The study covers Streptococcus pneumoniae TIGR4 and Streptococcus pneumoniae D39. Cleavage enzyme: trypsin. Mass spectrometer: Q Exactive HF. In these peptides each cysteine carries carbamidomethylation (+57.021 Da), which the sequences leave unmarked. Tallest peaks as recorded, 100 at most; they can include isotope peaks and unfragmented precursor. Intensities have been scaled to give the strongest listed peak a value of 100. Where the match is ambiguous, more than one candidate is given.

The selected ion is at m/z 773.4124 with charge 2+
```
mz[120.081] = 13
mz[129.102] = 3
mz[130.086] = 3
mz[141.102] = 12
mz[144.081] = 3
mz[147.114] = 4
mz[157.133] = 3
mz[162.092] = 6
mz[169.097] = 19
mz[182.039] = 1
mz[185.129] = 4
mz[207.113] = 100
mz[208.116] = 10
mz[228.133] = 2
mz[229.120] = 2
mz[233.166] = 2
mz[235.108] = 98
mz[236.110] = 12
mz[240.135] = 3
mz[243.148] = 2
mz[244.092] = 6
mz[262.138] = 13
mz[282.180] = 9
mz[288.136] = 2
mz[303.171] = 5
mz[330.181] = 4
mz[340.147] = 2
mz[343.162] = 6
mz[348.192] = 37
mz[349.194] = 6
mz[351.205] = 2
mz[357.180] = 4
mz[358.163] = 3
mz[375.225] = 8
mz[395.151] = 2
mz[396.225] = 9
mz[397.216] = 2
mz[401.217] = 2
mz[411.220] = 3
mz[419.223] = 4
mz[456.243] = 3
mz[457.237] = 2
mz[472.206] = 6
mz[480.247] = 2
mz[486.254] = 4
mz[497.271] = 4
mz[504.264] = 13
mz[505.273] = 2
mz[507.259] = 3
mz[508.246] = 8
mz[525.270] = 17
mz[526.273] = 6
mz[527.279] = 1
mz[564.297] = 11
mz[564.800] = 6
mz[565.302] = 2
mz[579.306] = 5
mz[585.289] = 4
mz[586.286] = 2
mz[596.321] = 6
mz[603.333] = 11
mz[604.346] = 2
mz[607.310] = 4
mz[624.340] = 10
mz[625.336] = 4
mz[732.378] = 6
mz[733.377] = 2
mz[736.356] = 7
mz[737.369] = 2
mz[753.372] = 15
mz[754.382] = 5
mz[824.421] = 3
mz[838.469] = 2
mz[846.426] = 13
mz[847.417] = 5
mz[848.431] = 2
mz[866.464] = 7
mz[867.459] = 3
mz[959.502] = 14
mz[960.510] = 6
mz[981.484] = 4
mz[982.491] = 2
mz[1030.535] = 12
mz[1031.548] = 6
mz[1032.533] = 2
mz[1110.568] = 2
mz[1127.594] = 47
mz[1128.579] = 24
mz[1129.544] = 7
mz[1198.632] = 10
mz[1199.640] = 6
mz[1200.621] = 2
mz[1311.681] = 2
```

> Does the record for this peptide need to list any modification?
The answer is no.

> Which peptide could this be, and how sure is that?
SFIAPALNEVEIDK - confident

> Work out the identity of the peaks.
120.081 immonium F, 129.102 y1-18, 130.086 y1-17, 141.102 internal AP-28, 147.114 y1, 157.133 internal IA-28, 169.097 internal AP, 185.129 internal IA, 207.113 a2, 208.116 a2 iso1, 228.133 internal LN, 229.120 internal EV, 235.108 b2, 236.110 b2 iso1, 240.135 internal APA, 244.092 internal NE, 262.138 y2, 282.180 internal IAP, 330.181 b3-18, 340.147 internal EVE-18, 343.162 internal NEV, 348.192 b3, 349.194 b3 iso1, 357.180 internal LNE, 358.163 internal EVE, 375.225 y3, 396.225 internal PALN, 401.217 b4-18, 419.223 b4, 456.243 internal LNEV, 472.206 internal NEVE, 480.247 y8^2, 486.254 y4-18, 504.264 y4, 507.259 y9-17^2, 525.270 internal PALNE, 526.273 internal PALNE iso1, 527.279 internal PALNE iso2, 564.297 y10^2, 564.800 y10^2 iso1, 565.302 y10^2 iso2, 603.333 y5, 732.378 y6, 733.377 y6 iso1, 846.426 y7, 959.502 y8, 960.510 y8 iso1, 1030.535 y9, 1110.568 y10-17, 1127.594 y10, 1198.632 y11, 1199.640 y11 iso1

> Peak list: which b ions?
b2, b3 and b4.

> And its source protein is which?
Pyruvate oxidase (spxB, Q54970, Streptococcus pneumoniae), residues 185 to 198.

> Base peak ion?
The peak at m/z 207.113 is the ion a2, which here means the first 2 residues (SF), charge 1+, minus CO.